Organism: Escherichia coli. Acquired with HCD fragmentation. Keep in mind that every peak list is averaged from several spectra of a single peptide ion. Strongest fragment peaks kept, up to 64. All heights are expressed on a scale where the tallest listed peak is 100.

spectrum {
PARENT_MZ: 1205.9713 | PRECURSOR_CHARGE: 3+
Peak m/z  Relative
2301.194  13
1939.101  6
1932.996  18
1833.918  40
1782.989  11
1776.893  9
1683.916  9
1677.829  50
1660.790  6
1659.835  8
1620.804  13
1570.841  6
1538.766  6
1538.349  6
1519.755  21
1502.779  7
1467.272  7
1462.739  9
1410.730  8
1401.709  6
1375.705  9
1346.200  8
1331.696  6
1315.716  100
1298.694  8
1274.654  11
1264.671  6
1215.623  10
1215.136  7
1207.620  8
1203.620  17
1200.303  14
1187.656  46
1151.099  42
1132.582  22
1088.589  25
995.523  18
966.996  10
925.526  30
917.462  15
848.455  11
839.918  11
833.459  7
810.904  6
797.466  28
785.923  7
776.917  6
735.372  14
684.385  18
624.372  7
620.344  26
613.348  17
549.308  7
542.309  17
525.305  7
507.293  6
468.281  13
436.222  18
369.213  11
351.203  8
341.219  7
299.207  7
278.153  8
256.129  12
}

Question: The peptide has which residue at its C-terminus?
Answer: That is lysine (K).

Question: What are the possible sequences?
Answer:
- KAVGWAALQYVQPGTIVGVGTGSTAAHFIDALGTMK | firm

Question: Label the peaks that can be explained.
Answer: 256.129 -> PGT internal, 278.153 -> y2, 299.207 -> b3, 369.213 -> PGTI internal, 436.222 -> y4, 468.281 -> PGTIV internal, 525.305 -> PGTIVG internal, 542.309 -> b5, 549.308 -> y5, 613.348 -> b6, 620.344 -> y6, 684.385 -> b7, 735.372 -> y7, 776.917 -> b15-H2O(2+), 785.923 -> b15(2+), 797.466 -> b8, 810.904 -> y16(2+), 833.459 -> b16-H2O(2+), 848.455 -> y8, 917.462 -> y19(2+), 925.526 -> b9, 966.996 -> y20(2+), 995.523 -> y9, 1088.589 -> b10, 1132.582 -> y10, 1151.099 -> y24(2+), 1187.656 -> b11, 1200.303 -> precursor-NH3(3+), 1203.620 -> y11, 1215.136 -> y25(2+), 1215.623 -> y25(2+)+i, 1264.671 -> y26(2+), 1274.654 -> y12, 1298.694 -> b12-NH3, 1315.716 -> b12, 1346.200 -> y27(2+), 1375.705 -> y13, 1401.709 -> y28-NH3(2+), 1462.739 -> y14, 1519.755 -> y15, 1570.841 -> b15, 1620.804 -> y16, 1660.790 -> y17-NH3, 1677.829 -> y17, 1683.916 -> b16, 1776.893 -> y18, 1782.989 -> b17, 1833.918 -> y19, 1932.996 -> y20, 2301.194 -> y24

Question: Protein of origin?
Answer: Ribose-5-phosphate isomerase A (rpiA, P0A7Z0), residues 8 to 43.

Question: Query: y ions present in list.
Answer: y2, y4, y5, y6, y7, y8, y9, y10, y11, y12, y13, y14, y15, y16, y17, y18, y19, y20, y24, y25, y26 and y27.

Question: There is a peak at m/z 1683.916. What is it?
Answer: Ion: b16. m/z: 1683.916. Corresponds to the first 16 residues (KAVGWAALQYVQPGTI), charge 1+.